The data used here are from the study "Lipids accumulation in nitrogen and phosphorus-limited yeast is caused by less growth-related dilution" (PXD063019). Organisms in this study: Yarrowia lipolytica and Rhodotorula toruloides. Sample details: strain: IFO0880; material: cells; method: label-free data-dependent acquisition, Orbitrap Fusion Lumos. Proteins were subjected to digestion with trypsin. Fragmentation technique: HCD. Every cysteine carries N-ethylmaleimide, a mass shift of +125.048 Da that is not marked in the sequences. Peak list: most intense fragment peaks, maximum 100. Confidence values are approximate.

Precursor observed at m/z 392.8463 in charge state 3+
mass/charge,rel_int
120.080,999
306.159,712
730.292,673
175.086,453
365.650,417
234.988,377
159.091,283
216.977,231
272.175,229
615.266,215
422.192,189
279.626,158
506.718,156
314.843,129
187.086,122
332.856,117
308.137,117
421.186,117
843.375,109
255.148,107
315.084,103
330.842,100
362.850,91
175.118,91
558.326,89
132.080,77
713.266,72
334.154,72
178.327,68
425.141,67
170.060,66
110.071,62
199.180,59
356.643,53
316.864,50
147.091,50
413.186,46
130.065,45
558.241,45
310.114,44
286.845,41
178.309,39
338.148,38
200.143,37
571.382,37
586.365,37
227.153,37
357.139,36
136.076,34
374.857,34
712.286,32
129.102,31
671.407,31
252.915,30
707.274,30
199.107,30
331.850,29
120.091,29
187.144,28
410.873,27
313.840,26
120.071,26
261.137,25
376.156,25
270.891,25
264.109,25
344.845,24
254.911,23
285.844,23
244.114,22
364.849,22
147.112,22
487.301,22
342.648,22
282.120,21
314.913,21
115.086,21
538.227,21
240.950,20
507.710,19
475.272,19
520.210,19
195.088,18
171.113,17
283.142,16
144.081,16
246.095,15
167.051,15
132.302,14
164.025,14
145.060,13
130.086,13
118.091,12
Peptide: FWIDGHDMR
Conf.: 0.99
Not ruled out: none
Modifications: none
Molecular formula: C53H73N15O14S
Calculated monoisotopic mass: 1175.5182 Da
Bonds covered: 7 of 8
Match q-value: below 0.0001
Precursor neutral mass: 1175.517 Da
Termini: one end was not made by the enzyme
Fragment ions: 175.12 y1; 306.16 y2; 421.19 y3; 558.24 y4; 279.63 y4^2; 615.27 y5; 308.14 y5^2; 730.29 y6; 365.65 y6^2; 843.38 y7; 422.19 y7^2; 334.15 b2; 712.29 y6-18; 713.27 y6-17; 356.64 y6-18^2; 357.14 y6-17^2; 413.19 y7-18^2; 506.72 y8-17^2; 195.09 internal GH; 310.11 internal DGH; 425.14 internal DGHD; 110.07 imm. H; 120.08 imm. F; 159.09 imm. W